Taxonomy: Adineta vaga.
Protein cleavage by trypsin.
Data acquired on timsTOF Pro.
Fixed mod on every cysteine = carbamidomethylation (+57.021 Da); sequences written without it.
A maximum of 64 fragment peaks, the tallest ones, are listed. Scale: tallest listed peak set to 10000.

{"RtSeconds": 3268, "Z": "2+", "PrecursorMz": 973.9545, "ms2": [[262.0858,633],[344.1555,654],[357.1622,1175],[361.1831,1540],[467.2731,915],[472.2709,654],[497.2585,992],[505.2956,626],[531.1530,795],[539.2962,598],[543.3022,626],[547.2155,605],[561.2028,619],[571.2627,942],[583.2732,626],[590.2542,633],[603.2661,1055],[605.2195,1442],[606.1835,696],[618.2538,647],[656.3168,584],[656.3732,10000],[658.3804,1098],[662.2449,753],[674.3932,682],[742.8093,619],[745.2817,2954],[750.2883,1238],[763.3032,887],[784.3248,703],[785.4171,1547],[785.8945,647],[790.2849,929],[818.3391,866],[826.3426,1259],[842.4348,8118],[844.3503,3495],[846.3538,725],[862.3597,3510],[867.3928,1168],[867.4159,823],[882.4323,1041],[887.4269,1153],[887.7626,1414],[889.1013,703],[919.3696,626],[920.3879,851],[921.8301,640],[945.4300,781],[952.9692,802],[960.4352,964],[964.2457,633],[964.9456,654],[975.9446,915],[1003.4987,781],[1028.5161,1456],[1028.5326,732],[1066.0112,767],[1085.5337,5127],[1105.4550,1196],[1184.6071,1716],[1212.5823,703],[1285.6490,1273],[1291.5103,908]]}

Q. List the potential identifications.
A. ITCDDGTVGWGEPVVEGR
How sure: 99%

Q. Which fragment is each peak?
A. 361.1831 (y3) | 656.3732 (y6) | 785.4171 (y7) | 842.4348 (y8) | 1028.5161 (y9) | 1085.5337 (y10) | 1184.6071 (y11) | 1285.6490 (y12) | 605.2195 (b5) | 662.2449 (b6) | 763.3032 (b7) | 862.3597 (b8) | 919.3696 (b9) | 1105.4550 (b10) | 1291.5103 (b12) | 344.1555 (y3-NH3) | 357.1622 (b3-H2O) | 745.2817 (b7-H2O) | 844.3503 (b8-H2O) | 964.9456 (parent-H2O++) | 262.0858 (TC internal)

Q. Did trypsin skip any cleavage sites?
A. Missed cleavages: none.

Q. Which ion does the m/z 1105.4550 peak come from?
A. The peak at m/z 1105.4550 belongs to b10, i.e. the first 10 residues (ITCDDGTVGW), charge 1+.

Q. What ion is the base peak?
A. m/z 656.3732 is assigned as y6, that is, the last 6 residues (PVVEGR), charge 1+.